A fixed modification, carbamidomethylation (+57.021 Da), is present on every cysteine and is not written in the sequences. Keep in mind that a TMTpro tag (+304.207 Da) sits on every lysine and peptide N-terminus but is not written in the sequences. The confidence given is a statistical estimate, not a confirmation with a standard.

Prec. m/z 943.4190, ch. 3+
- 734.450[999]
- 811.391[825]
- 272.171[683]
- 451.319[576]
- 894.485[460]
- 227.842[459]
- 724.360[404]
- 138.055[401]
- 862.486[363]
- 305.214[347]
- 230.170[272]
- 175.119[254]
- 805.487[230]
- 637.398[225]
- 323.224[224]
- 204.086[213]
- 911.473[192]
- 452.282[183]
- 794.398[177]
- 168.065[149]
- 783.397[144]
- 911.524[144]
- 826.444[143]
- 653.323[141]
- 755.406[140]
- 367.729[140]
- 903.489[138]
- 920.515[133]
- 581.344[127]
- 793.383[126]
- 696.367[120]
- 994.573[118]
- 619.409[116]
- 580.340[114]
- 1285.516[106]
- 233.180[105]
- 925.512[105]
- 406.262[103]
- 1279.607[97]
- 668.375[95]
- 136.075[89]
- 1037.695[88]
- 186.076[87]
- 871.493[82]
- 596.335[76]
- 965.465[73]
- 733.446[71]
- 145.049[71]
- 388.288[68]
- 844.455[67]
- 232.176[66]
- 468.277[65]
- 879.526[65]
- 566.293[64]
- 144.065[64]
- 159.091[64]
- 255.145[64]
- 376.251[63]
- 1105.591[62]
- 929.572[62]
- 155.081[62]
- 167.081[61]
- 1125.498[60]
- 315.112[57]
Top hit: TCSASPGCCGSM(+15.99)M(+15.99)GQDAPWK
Match confidence: very high, 99%
Could also be: n/a
Mods: oxidation on M12 and oxidation on M13
Elemental formula: C102[13C]14H184N28[15N]4O39S5
Error: -0.0 ppm
Bond coverage: 14 of 19
Order not fixed by the main ion series: P6-G7, G10-M13, G14-Q15
Marked peaks: Imm-W = 159.09, whole tag = 305.21, internal PGC = 315.11, y3 2+ = 367.73, b1 = 406.26, y1 = 451.32, b2 = 566.29, y2 = 637.40, b3 = 653.32, a4 = 696.37, b4 = 724.36, y3 = 734.45, a5 = 783.40, b5-H2O = 793.38, y4 = 805.49, b5 = 811.39, y5-NH3 = 903.49, y5 = 920.52, b7 = 965.47, y7 = 1105.59, b8 = 1125.50, b9 = 1285.52

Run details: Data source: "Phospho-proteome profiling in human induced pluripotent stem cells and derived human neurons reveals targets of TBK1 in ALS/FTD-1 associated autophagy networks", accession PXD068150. Sample organism: Homo sapiens. Experimental condition: method: TMTpro 18-plex, Orbitrap HCD MS2. The protein sample was treated with trypsin for digestion. Dissociation method: HCD.